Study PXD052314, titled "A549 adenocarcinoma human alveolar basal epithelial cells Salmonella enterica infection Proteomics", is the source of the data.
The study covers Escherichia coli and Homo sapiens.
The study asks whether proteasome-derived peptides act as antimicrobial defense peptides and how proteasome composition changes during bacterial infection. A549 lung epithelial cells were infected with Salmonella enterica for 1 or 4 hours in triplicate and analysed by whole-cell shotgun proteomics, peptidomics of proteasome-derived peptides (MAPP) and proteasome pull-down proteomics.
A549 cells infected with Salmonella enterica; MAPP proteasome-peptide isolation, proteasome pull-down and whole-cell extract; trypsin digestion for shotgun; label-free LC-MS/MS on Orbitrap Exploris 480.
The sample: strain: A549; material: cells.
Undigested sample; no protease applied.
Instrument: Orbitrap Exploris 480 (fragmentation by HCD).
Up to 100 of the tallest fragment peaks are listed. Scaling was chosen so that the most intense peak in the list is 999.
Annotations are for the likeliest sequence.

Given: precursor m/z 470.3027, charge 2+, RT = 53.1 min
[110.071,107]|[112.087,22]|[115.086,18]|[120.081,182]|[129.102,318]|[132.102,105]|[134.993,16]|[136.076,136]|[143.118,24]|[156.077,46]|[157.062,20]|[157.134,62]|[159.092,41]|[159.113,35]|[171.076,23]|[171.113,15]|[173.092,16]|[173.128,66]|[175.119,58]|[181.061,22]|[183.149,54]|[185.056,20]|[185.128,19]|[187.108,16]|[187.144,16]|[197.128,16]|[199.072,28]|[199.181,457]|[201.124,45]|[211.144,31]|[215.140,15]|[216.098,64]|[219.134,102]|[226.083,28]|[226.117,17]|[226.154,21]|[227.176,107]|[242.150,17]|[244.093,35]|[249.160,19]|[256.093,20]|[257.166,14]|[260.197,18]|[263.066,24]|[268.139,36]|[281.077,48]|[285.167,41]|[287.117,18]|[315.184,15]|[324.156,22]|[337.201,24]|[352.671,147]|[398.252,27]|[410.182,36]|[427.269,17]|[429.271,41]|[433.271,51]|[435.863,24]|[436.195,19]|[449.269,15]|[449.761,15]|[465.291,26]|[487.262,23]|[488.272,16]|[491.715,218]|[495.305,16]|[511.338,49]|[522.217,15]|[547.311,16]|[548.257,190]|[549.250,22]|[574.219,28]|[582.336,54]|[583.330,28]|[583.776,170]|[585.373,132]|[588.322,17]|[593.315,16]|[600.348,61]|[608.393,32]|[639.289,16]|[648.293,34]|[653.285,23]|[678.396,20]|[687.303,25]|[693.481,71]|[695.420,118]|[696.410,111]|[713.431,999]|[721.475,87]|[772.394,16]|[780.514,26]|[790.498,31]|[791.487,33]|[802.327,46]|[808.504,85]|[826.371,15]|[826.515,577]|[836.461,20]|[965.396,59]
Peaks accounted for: {"y1": 132.10, "y2": 219.13, "y4": 429.27, "y5": 585.37, "y6": 713.43, "y7": 826.52, "b2": 227.18, "b4": 511.34, "b5": 608.39, "b6": 721.48, "b7": 808.50, "y2-H2O": 201.12, "y6-H2O": 695.42, "y6-NH3": 696.41, "b7-H2O": 790.50, "a2": 199.18, "a6": 693.48, "a7": 780.51, "PL-CO internal": 183.15, "PL internal": 211.14, "LQ internal": 242.15, "QR internal": 285.17, "LQR internal": 398.25, "LQRP internal": 495.31, "imm R-NH3": 112.09}
Rank 1: ILQRPLSL, secure
Modified residues: none
Elemental formula: C43H78N12O11
Theoretical neutral mass: 938.5913 Da
Explained intensity: 51%
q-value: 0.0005
Species: Homo sapiens
Observed mass: 938.591 Da
Residues the ladder does not order: none